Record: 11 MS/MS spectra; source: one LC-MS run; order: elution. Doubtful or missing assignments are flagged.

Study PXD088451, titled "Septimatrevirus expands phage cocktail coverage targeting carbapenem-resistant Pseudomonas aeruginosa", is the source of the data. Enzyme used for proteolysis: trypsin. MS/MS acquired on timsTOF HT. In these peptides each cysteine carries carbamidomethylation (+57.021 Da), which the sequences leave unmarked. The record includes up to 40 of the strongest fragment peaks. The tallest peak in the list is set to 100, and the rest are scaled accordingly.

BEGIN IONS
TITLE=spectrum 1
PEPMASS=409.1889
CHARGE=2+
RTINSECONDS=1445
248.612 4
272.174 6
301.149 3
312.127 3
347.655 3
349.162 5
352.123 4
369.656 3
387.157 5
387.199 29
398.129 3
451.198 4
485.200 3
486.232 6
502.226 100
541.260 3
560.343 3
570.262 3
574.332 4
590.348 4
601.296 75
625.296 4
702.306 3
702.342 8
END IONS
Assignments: 272.174 -> y2 | 301.149 -> y5^2+ | 387.199 -> y3 | 485.200 -> y4-17 | 486.232 -> int(VDDR) | 502.226 -> y4 | 601.296 -> y5 | 702.306 -> b6 | 702.342 -> y6
Rank 1: DTVDDRP [firm]
Calculated monoisotopic mass: 816.3614 Da | Error: +2.3 ppm

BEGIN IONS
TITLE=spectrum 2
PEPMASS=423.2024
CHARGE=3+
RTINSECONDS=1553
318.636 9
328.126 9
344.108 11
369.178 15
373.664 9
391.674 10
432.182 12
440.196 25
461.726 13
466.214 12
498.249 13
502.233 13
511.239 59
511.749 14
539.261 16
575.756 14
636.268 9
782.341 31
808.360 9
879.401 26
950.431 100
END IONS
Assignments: 318.636 -> b6-17^2+ | 369.178 -> int(EPAA) | 391.674 -> b7^2+ | 440.196 -> b8^2+ | 502.233 -> b10-18^2+ | 511.239 -> b10^2+ | 539.261 -> b5 | 575.756 -> b11^2+ | 636.268 -> b6-17 | 782.341 -> b7 | 879.401 -> b8 | 950.431 -> b9
Rank 1: KSGHENEPAAEV [firm]
Calculated monoisotopic mass: 1266.5840 Da | Error: +1.0 ppm

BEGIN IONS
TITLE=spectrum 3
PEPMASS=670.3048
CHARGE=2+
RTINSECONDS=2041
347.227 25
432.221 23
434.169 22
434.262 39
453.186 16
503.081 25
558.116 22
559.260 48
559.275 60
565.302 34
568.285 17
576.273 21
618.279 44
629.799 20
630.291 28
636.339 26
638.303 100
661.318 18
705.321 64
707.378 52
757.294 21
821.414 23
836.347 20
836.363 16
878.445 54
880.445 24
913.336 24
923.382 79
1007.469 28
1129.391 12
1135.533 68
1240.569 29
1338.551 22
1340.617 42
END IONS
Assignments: 347.227 -> y3 | 434.262 -> y4 | 559.275 -> y11-18^2+ | 565.302 -> y5 | 568.285 -> y11^2+ | 636.339 -> y6 | 638.303 -> prec-64^2+ | 707.378 -> y7 | 757.294 -> b8-18 | 821.414 -> y8 | 878.445 -> y9 | 1007.469 -> y10 | 1135.533 -> y11
Rank 1: GM[+15.9949]QEGNAAMSISK [firm]
Calculated monoisotopic mass: 1338.5908 Da | Error: +3.2 ppm

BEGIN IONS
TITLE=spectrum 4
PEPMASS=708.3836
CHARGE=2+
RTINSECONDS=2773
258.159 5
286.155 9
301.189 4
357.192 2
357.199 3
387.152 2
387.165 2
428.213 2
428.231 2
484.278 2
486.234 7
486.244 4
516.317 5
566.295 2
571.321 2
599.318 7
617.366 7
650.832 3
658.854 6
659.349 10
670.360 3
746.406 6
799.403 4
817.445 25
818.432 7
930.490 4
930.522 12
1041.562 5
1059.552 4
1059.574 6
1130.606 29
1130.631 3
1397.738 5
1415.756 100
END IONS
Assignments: 258.159 -> a2 | 286.155 -> b2 | 301.189 -> y3 | 357.192 -> b3 | 387.165 -> int(WAE) | 486.234 -> b4 | 516.317 -> y5 | 599.318 -> b5 | 617.366 -> y6 | 658.854 -> y12^2+ | 670.360 -> b6 | 746.406 -> y7 | 799.403 -> b7 | 817.445 -> y8 | 930.522 -> y9 | 1041.562 -> y10-18 | 1059.574 -> y10 | 1130.606 -> y11 | 1415.756 -> prec
Rank 1: VWAEIAETSKPGK [firm]
Calculated monoisotopic mass: 1414.7456 Da | Error: +5.0 ppm

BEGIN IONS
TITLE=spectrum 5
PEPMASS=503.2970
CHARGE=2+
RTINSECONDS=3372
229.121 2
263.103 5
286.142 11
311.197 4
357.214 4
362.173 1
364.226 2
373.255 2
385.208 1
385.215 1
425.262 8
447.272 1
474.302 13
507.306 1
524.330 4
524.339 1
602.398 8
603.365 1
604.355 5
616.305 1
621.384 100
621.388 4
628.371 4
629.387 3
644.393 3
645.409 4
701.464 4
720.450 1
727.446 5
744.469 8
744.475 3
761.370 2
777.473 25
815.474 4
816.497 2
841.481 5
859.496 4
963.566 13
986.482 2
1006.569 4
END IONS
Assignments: 229.121 -> b2 | 286.142 -> b3 | 311.197 -> y5^2+ | 357.214 -> a4 | 385.208 -> b4 | 425.262 -> y3 | 447.272 -> int(PVHL) | 507.306 -> y4-17 | 524.330 -> y4 | 604.355 -> y5-17 | 621.384 -> y5 | 720.450 -> y6 | 777.473 -> y7
Rank 1: DLGVPVHLR [firm]
Calculated monoisotopic mass: 1004.5767 Da | Error: +2.7 ppm

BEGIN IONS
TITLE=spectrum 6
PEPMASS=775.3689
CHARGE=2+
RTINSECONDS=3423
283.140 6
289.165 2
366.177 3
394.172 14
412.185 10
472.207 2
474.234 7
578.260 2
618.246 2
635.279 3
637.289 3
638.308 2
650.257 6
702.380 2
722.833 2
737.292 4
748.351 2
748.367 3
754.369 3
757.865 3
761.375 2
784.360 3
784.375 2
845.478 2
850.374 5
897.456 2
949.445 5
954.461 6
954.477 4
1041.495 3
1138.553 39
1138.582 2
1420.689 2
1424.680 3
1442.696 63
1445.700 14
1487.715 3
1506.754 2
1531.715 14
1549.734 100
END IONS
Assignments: 283.140 -> int(PGQ) | 394.172 -> b4-18 | 412.185 -> b4 | 474.234 -> y4 | 578.260 -> b6-18 | 635.279 -> b7-18 | 637.289 -> y5 | 748.367 -> b8-18 | 784.360 -> y6 | 897.456 -> y7 | 954.461 -> y8 | 1041.495 -> y9 | 1138.553 -> y10 | 1420.689 -> y13 | 1549.734 -> prec
Rank 1: EPGQPSGLFYSPDR [firm]
Calculated monoisotopic mass: 1548.7209 Da | Error: +1.5 ppm

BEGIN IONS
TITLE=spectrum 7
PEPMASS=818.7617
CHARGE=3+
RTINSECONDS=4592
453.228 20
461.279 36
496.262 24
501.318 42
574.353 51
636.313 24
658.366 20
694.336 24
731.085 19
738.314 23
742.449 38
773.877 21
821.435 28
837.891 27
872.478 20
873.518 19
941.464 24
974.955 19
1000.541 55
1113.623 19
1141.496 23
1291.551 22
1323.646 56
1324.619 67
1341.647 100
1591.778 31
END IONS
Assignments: 501.318 -> y4 | 742.449 -> y6 | 821.435 -> y14^2+ | 941.464 -> b8 | 1000.541 -> y8 | 1113.623 -> y9 | 1323.646 -> b12-18 | 1324.619 -> b12-17 | 1341.647 -> b12
Rank 1: QQLDNLTQSNQALEEQINVLR [good]
Calculated monoisotopic mass: 2453.2510 Da | Error: +5.0 ppm

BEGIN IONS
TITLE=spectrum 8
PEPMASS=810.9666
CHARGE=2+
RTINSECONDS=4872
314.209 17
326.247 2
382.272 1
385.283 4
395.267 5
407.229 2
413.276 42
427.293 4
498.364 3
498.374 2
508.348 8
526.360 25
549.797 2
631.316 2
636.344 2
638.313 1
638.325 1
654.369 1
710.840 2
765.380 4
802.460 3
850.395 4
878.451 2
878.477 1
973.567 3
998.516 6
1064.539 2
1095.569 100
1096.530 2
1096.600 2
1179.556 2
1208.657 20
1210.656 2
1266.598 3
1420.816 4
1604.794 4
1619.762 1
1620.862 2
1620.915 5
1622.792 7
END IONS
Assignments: 314.209 -> b3 | 326.247 -> int(ILV) | 385.283 -> a4 | 395.267 -> b4-18 | 413.276 -> b4 | 498.364 -> a5 | 508.348 -> b5-18 | 526.360 -> b5 | 638.313 -> int(PPLNES) | 654.369 -> y12^2+ | 802.460 -> prec-17^2+ | 998.516 -> y9 | 1095.569 -> y10 | 1208.657 -> y11 | 1420.816 -> y13 | 1620.915 -> prec
Rank 1: SILVLPPLNESPDVK [good]
Calculated monoisotopic mass: 1619.9134 Da | Error: +3.2 ppm

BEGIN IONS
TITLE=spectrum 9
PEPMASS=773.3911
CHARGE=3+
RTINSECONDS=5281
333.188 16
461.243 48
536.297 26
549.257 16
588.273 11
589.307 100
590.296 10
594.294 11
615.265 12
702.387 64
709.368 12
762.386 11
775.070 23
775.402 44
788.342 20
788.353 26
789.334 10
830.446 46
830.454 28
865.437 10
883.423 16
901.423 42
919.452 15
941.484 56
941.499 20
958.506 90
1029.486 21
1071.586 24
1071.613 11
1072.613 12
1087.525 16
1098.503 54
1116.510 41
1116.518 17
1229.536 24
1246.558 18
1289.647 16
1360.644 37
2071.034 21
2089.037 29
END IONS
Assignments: 333.188 -> y3 | 461.243 -> y4 | 536.297 -> y9^2+ | 589.307 -> y5 | 702.387 -> y6 | 709.368 -> y12^2+ | 788.342 -> b7 | 830.446 -> y7 | 883.423 -> b8-18 | 901.423 -> b8 | 941.484 -> y8-17 | 958.506 -> y8 | 1029.486 -> b9 | 1071.586 -> y9 | 1098.503 -> b10-18 | 1116.518 -> b10 | 1229.536 -> b11-18 | 1289.647 -> y11 | 1360.644 -> b12 | 2071.034 -> y18-18 | 2089.037 -> y18
Rank 1: TQQATEEIQSMIQQLQQGTR [firm]
Calculated monoisotopic mass: 2317.1332 Da | Error: +7.9 ppm

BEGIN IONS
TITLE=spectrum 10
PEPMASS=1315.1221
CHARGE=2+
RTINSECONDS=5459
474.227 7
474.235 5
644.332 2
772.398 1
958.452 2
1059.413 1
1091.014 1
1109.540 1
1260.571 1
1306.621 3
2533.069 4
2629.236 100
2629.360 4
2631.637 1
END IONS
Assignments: 474.227 -> y4 | 644.332 -> y6 | 772.398 -> y7 | 958.452 -> y9 | 1306.621 -> prec-17^2+ | 2629.236 -> prec
Rank 1: SFNGENWLYFNVVTGEQGLPSDR [tentative]

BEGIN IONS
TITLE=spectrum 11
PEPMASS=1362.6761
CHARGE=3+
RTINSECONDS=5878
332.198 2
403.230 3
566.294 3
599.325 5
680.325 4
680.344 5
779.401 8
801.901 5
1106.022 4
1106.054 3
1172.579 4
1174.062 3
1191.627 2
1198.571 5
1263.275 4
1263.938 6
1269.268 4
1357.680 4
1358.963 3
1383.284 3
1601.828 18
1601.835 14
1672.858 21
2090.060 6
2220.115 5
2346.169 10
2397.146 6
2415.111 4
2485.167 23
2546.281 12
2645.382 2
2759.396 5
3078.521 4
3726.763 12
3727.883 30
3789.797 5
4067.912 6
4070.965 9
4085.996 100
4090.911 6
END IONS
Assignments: 332.198 -> y3 | 403.230 -> y4 | 566.294 -> y5 | 599.325 -> b5 | 680.344 -> y6 | 779.401 -> y7 | 1191.627 -> y11 | 1601.828 -> y15 | 1672.858 -> y16 | 2090.060 -> y21 | 2346.169 -> y23 | 2397.146 -> b22-17 | 2485.167 -> b23 | 2546.281 -> y25 | 2645.382 -> y26 | 2759.396 -> y27 | 3078.521 -> y30 | 4085.996 -> prec
Rank 1: WTTPIMYDGYVNVTVQQGSSSVAPEAIQNAVVNYAQGK [good]
Calculated monoisotopic mass: 4084.9840 Da | Error: +5.5 ppm